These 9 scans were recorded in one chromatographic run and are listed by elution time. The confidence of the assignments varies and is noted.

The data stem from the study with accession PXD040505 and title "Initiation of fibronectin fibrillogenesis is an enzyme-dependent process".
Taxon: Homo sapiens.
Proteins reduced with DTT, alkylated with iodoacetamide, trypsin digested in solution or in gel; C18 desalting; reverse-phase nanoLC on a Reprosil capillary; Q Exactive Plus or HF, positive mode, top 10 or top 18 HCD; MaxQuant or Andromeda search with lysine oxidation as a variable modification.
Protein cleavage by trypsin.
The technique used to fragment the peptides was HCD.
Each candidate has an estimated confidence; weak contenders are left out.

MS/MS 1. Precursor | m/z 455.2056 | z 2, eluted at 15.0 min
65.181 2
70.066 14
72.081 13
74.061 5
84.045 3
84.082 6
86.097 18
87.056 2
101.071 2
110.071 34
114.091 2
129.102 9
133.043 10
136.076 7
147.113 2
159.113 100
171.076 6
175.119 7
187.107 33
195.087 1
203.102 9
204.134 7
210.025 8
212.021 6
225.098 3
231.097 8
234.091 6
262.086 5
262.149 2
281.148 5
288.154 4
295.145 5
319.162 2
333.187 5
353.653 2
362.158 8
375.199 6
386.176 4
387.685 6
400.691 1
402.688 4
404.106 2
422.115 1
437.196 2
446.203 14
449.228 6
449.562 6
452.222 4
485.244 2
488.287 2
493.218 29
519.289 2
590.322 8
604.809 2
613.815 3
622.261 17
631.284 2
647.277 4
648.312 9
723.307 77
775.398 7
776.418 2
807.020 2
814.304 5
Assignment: SVTEC(+57.02)ASR
P(correct): 99%
Other candidates: none
PTMs: carbamidomethylation on C5 | Formula: C34H60N12O15S | Mass error: -6.1 ppm | Backbone bonds with an ion: 6 of 7 | Source protein: Lysyl oxidase homolog 3 (LOXL3, P58215) | Organism: Homo sapiens
What each peak is: imm. V at 72.081; imm. T at 74.061; imm. E-18 at 84.045; imm. C(cam) at 133.043; a2 at 159.113; y1 at 175.119; b2 at 187.107; TE-28 internal at 203.102; TE internal at 231.097; y2 at 262.149; b3 at 288.154; y3 at 333.187; y6^2 at 362.158; y7-18^2 at 402.688; precursor-18^2 at 446.203; y4 at 493.218; y5 at 622.261; y6 at 723.307

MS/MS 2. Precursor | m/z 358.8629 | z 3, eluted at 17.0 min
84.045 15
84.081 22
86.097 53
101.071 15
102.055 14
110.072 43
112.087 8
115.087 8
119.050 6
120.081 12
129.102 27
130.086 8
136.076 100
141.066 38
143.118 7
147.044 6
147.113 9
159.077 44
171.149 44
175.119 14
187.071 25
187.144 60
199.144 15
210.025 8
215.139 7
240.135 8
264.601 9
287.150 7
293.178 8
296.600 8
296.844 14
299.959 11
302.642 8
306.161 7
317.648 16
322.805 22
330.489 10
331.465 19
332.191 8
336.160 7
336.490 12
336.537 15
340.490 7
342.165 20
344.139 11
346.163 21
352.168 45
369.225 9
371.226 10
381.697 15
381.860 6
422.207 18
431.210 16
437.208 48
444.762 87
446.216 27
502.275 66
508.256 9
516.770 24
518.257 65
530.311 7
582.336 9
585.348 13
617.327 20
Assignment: ADFRPK(+57.02)AGR
P(correct): 70%
Other candidates: none
What each peak is: imm. R-17 at 112.087; imm. F at 120.081; a2 at 159.077; y1 at 175.119; b2 at 187.071; y5^2 at 293.178; y7^3 at 296.844; y6^2 at 371.226; y7^2 at 444.762; y8^2 at 502.275; y5 at 585.348

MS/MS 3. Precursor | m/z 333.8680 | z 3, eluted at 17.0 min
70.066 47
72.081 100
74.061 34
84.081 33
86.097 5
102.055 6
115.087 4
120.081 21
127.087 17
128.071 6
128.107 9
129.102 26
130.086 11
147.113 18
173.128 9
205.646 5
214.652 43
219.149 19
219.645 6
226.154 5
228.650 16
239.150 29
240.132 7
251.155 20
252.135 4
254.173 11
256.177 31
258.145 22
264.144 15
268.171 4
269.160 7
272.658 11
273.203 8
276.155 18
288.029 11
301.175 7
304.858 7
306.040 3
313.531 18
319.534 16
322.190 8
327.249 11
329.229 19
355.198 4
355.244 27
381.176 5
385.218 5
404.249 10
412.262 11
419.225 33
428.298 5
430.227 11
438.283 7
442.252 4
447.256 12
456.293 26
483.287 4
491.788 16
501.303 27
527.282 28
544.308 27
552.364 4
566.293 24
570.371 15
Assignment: VRVTPK(+43.01)EK
P(correct): 90%
Other candidates: none
PTMs: carbamylation on K6 | Formula: C43H78N14O13 | Mass error: -5.1 ppm | Backbone bonds with an ion: 6 of 7 | Source protein: Fibronectin (FN1, P02751) | Organism: Homo sapiens
What each peak is: imm. P at 70.066; imm. V at 72.081; y1^2 at 74.061; imm. K-17 at 84.081; imm. E at 102.055; b2-17^2 at 120.081; y1-18 at 129.102; y1-17 at 130.086; y1 at 147.113; b4-18^2 at 219.645; b4^2 at 228.650; b2-17 at 239.150; b2 at 256.177; y2-18 at 258.145; y4-17^2 at 264.144; b5-18^2 at 268.171; PK(+43.01) internal at 269.160; y4^2 at 272.658; y2 at 276.155; a3 at 327.249; b3 at 355.244; a4 at 428.298; y3-17 at 430.227; b4-18 at 438.283; y7-17^2 at 442.252; y3 at 447.256; b4 at 456.293; y4-17 at 527.282; y4 at 544.308

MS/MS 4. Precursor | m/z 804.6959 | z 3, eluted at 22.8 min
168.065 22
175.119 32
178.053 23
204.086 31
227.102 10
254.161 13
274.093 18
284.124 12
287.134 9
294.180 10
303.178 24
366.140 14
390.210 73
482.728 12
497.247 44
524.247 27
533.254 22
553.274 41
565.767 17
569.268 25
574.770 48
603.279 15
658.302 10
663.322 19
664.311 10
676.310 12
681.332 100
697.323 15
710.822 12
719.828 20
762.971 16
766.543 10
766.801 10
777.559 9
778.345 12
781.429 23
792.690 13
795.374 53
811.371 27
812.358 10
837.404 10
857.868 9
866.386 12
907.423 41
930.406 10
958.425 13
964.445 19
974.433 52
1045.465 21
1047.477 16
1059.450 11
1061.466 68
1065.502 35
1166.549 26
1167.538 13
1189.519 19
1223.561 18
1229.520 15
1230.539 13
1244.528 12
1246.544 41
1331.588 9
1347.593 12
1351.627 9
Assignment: no reliable match

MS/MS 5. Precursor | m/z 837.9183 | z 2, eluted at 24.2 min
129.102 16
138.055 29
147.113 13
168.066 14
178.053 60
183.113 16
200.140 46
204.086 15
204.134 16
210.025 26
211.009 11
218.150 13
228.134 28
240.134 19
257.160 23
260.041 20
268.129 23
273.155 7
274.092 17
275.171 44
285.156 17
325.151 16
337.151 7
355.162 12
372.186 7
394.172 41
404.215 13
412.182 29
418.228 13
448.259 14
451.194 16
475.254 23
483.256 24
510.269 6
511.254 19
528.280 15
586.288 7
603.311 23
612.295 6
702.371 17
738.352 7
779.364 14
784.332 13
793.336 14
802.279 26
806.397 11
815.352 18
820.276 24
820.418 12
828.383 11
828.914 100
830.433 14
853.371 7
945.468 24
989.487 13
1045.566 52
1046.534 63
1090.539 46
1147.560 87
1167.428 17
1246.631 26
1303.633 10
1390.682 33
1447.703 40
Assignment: QVGSGVTTDQVQAE(+57.02)AK
P(correct): 65%
Other candidates: none
What each peak is: y1-18 at 129.102; y1 at 147.113; a2 at 200.140; y2 at 218.150; b2 at 228.134; a3 at 257.160; b3-17 at 268.129; b3 at 285.156; b4-17 at 355.162; b4 at 372.186; y3 at 404.215; b5-17 at 412.182; y4 at 475.254; b6-18 at 510.269; b6-17 at 511.254; b6 at 528.280; y5-17 at 586.288; y5 at 603.311; b7-17 at 612.295; y6 at 702.371; b9-17 at 828.383; precursor-18^2 at 828.914; y7 at 830.433; y8 at 945.468; y10 at 1147.560; y11 at 1246.631; y12 at 1303.633; y13 at 1390.682; y14 at 1447.703

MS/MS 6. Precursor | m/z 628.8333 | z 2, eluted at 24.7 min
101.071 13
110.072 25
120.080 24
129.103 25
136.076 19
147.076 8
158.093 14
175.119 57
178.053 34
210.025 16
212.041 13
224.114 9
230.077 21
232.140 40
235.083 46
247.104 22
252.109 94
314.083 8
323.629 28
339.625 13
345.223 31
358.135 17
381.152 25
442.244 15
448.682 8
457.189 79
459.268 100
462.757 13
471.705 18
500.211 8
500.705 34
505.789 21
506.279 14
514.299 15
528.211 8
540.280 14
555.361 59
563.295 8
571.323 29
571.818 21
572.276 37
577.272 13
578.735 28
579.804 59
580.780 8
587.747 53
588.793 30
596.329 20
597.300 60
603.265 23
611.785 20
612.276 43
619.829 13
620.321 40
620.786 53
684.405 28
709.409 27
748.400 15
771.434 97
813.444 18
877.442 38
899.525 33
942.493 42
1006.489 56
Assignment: NN(+0.98)QKSEPLIGR
P(correct): 50%
Other candidates: N(+0.98)NQKSEPLIGR (prob. 50%)
Source protein: Fibronectin (FN1, P02751) | Organism: Homo sapiens
What each peak is for the first candidate: imm. Q at 101.071; y1-17 at 158.093; y1 at 175.119; b2 at 230.077; y2 at 232.140; y3 at 345.223; b3 at 358.135; y9-17^2 at 505.789; y9^2 at 514.299; y5 at 555.361; y10-17^2 at 563.295; precursor-18^2 at 619.829; precursor-17^2 at 620.321; y6 at 684.405; y7 at 771.434; y8 at 899.525

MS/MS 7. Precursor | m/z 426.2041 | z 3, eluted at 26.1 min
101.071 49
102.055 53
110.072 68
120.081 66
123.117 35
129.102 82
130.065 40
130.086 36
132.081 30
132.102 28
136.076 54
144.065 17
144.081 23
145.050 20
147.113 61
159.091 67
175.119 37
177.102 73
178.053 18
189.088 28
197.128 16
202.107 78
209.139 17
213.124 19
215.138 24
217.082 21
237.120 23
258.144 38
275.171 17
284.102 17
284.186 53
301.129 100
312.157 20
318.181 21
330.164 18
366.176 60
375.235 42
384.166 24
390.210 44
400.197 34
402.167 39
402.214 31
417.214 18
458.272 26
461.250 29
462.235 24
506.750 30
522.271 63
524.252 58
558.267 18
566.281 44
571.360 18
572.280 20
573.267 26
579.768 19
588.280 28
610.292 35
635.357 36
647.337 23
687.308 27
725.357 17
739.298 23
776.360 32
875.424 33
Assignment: TYHVGEQ(+0.98)WQK
P(correct): 65%
Other candidates: TYHVGEQWQ(+0.98)K (prob. 25%)
Source protein: Fibronectin (FN1, P02751) | Organism: Homo sapiens
What each peak is for the first candidate: imm. Q at 101.071; imm. E at 102.055; imm. H at 110.072; y1-18 at 129.102; y1-17 at 130.086; imm. Y at 136.076; y1 at 147.113; imm. W at 159.091; a2 at 237.120; y2-17 at 258.144; y2 at 275.171; b3-18 at 384.166; YHV internal at 400.197; y3 at 461.250; y8^2 at 506.750; b5 at 558.267; y4-18 at 572.280; y4-17 at 573.267; y9-17^2 at 579.768; y9^2 at 588.280; b6 at 687.308; y6 at 776.360; y7 at 875.424

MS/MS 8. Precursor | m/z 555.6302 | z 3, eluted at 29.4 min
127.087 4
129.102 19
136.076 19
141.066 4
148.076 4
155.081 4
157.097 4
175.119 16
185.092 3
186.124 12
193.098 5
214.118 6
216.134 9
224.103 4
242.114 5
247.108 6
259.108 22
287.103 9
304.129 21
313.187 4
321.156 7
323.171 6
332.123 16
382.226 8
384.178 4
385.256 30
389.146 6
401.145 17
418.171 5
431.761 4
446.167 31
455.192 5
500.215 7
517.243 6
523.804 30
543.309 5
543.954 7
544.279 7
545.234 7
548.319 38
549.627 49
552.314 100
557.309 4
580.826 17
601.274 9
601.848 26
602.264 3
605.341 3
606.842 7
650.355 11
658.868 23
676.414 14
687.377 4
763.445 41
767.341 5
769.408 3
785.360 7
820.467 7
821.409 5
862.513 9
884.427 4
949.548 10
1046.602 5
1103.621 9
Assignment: (+57.02)-QYNVGPSVSKYPLR
P(correct): 25%
Other candidates: none
What each peak is: GP-28 internal at 127.087; VG-28 internal at 129.102; imm. Y at 136.076; GP internal at 155.081; VG internal at 157.097; y1 at 175.119; PS internal at 185.092; NV-28 internal at 186.124; NV internal at 214.118; SK internal at 216.134; GPS-18 internal at 224.103; GPS internal at 242.114; a2 at 321.156; b2-17 at 332.123; y6^2 at 382.226; y3 at 385.256; y7^2 at 431.761; b3-17 at 446.167; y9^2 at 523.804; y10-18^2 at 543.309; b4-17 at 545.234; y4 at 548.319; precursor-18^3 at 549.627; y10^2 at 552.314; b5-18 at 601.274; y11^2 at 601.848; y12-17^2 at 650.355; y12^2 at 658.868; y5 at 676.414; y6 at 763.445; b7-18 at 785.360; y7 at 862.513; b8-18 at 884.427; y8 at 949.548; y9 at 1046.602; y10 at 1103.621

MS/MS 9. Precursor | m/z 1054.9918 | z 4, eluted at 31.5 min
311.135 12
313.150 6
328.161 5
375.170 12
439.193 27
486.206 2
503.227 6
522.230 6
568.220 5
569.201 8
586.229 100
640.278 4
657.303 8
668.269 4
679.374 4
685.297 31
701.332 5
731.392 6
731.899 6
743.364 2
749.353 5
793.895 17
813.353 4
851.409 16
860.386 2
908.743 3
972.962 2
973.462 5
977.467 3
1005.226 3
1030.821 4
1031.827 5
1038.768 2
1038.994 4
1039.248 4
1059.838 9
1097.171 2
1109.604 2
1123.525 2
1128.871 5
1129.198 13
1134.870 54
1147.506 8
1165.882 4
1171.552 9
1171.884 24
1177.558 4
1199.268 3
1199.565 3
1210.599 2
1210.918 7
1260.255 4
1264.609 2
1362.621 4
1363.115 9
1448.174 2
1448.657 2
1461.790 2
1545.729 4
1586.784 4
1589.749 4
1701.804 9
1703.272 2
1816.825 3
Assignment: QAQQMVQ(+0.98)PQSPVAVSQSKPGC(+57.02)YDN(+0.98)GKHYQINQQWER
P(correct): 25%
Other candidates: QAQQMVQPQSPVAVSQ(+0.98)SKPGC(+57.02)YDN(+0.98)GKHYQINQQWER (prob. 20%); QAQQMVQPQ(+0.98)SPVAVSQSKPGC(+57.02)YDN(+0.98)GKHYQINQQWER (prob. 15%); QAQQMVQPQSPVAVSQSKPGC(+57.02)YDN(+0.98)GKHYQINQQWER picked at isotope +1 (prob. 15%)
What each peak is for the first candidate: b3-17 at 311.135; PQS internal at 313.150; b3 at 328.161; b4-17 at 439.193; y10^2 at 701.332; y12^2 at 793.895; y13^2 at 851.409; y6 at 860.386; y22^3 at 908.743; y34^4 at 1005.226; y26^3 at 1030.821; y27^3 at 1059.838; y29^3 at 1134.870; y18^2 at 1147.506; y31^3 at 1210.918; y9 at 1264.609; y22^2 at 1362.621; y22^2 13C at 1363.115; y26^2 at 1545.729; y12 at 1586.784; y13 at 1701.804; y14 at 1816.825